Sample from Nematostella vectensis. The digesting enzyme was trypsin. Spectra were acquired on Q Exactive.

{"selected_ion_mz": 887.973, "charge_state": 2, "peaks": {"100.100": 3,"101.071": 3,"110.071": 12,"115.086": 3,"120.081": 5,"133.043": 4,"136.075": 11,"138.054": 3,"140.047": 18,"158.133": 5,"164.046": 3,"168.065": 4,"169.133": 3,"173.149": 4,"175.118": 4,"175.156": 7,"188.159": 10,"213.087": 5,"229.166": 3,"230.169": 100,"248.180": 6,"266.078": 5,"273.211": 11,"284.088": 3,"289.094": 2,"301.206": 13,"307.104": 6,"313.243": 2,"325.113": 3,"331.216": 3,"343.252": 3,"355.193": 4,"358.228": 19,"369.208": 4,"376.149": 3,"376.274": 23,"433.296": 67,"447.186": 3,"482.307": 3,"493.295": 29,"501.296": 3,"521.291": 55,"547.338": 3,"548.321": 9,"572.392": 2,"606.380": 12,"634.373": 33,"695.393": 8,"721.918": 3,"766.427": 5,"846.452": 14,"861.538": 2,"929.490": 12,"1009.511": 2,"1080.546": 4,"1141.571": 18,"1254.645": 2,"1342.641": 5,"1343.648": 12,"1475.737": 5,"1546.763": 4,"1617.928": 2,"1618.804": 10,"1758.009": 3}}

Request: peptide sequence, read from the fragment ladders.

The precursor at m/z 887.973 with charge 2+ has a neutral mass of 1773.931 Da.

y ions: C-terminus first, starting mass water plus a proton (19.018):
y1 376.274: +357.256 = K(+229.16)
y2 433.296: +57.022 = G
y3 548.321: +115.025 = D
y4 695.393: +147.072 = F
y5 766.427: +71.034 = A
y6 929.490: +163.063 = Y
y8 1141.571: +212.081 = a gap that could be D + P
y9 1254.645: +113.074 = L/I
Subtracting the last y ion from MH+: 520.29 = a gap that could be Q + Y, after taking off the terminal +229.16

b ions read from the N-terminal end; the starting point is a proton (1.007):
b1 301.206: +300.199 = A with the terminal +229.16
b2 358.228: +57.022 = G
b3 521.291: +163.063 = Y
b4 634.373: +113.082 = L/I
b6 846.452: +212.079 = a gap that could be D + P
b7 1009.511: +163.059 = Y
b8 1080.546: +71.035 = A
b10 1342.641: +262.095 = a gap that could be D + F, or M + M
How far from the last b ion to MH+ minus water? 414.29 = a gap that could be G + K(+229.16)

Sequence with mass gaps: (tmt)-AGYL{212.079}YAFDGK(tmt). L stands for leucine or isoleucine, which have the same mass.

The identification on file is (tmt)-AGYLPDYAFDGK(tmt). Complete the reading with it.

Gap 212.079 -> PD (212.080)
Peptide mass: 1773.934 Da (calculated).

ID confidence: 99%
Assignments: Imm-F (120.08) | Imm-Y (136.08) | internal-PD (213.09) | intact tag (230.17) | a1 (273.21) | b1 (301.21) | b2 (358.23) | internal-PDY (376.15) | y1 (376.27) | y2 (433.30) | internal-PDYA (447.19) | a3 (493.30) | b3 (521.29) | y3 (548.32) | a4 (606.38) | b4 (634.37) | y4 (695.39) | y5 (766.43) | b6 (846.45) | y6 (929.49) | b7 (1009.51) | b8 (1080.55) | y8 (1141.57) | y9 (1254.65) | b10 (1342.64)